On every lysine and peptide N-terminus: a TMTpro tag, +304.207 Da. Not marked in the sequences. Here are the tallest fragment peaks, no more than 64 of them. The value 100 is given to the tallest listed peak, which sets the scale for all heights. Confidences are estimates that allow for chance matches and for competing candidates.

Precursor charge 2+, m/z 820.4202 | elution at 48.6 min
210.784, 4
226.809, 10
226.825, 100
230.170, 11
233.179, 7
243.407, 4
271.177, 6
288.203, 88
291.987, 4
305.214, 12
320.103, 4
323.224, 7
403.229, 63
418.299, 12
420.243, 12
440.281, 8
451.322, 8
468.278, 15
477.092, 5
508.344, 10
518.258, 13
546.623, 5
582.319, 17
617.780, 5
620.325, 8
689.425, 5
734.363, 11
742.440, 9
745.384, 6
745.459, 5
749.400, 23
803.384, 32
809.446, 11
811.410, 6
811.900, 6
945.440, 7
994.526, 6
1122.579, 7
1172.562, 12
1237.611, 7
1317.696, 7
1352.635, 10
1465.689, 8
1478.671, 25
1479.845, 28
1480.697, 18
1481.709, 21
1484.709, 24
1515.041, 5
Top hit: YNLNNAQN[+0.9840]DLR (0.99)
Formula: C63[13C]7H111N19[15N]2O24; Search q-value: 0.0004; Source protein: Uncharacterized protein (Bd2726, Q6MJP4); Order not fixed by the main ion series: N5-A6, L10-R11
What each peak is:
mz,ion
288.20,y_2
403.23,y_3
518.26,y_4
945.44,y_8
1172.56,y_10
468.28,b_1
582.32,b_2
809.45,b_4
994.53,b_6
1122.58,b_7
1237.61,b_8
1352.64,b_9
271.18,y_2-NH3
440.28,a_1
811.41,precursor-H2O++
811.90,precursor-NH3++
305.21,intact tag

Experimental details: Cleaved with trypsin. The peptides were measured on Orbitrap Fusion Lumos.